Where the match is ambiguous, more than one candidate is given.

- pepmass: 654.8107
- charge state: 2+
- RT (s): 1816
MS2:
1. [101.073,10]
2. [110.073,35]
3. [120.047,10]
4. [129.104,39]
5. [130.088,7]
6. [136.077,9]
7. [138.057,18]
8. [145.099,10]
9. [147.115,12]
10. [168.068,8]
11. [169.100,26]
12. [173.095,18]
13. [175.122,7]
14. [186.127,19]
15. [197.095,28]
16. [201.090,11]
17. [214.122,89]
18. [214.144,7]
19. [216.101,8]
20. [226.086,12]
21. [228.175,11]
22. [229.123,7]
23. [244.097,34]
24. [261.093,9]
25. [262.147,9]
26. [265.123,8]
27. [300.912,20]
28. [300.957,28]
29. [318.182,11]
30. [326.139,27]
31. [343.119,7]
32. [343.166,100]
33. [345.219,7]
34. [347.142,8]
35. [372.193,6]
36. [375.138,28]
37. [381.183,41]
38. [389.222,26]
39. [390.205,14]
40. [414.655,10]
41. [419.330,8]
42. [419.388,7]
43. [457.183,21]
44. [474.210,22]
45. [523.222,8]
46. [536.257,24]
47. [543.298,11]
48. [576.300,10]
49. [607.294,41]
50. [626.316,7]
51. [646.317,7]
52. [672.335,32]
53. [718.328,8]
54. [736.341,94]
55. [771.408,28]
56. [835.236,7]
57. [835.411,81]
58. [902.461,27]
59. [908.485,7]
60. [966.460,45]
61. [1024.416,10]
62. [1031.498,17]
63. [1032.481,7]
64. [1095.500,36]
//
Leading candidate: VNEMVEAM[+15.9949]AGNK
Confidence in the match: 0.99
Modifications: oxidation on M8; Calculated monoisotopic mass: 1307.5850 Da; Precursor mass error: +16.7 ppm; Share of listed intensity explained: 68%; Cleavages seen: 9 of 11; Precursor neutral mass: 1307.607 Da; Residues the ladder does not order: V1-N2, G10-N11
Matched peaks: y1 +K 147.12, y3 +GN 318.18, y4 +A 389.22, y5 +M[+15.9949] 536.26, y6 +A 607.29, y7 +E 736.34, y8 +V 835.41, y9 +M 966.46, y10 +E 1095.50, b2 +VN 214.12, b3 +E 343.17, b4 +M 474.21, y1-H2O 129.10, y1-NH3 130.09, y4-NH3 372.19, y6-CH4SO 543.30, y7-H2O 718.33, y8-CH4SO 771.41, y10-CH4SO 1031.50, b2-NH3 197.10, b3-NH3 326.14, b4-NH3 457.18, a2 186.13, int(EA-CO) 173.10, int(EA) 201.09, int(NE-CO) 216.10, int(NE-H2O) 226.09, int(VE) 229.12, int(NE) 244.10, int(EM) 261.09, int(AM[+15.9949]AG) 347.14, int(NEM) 375.14

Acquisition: Sample conditions: material: bacterial cells; medium: meat simulation medium; time: exponential growth phase. Proteolysis: trypsin. How were the spectra acquired? On Q Exactive HF-X, using HCD.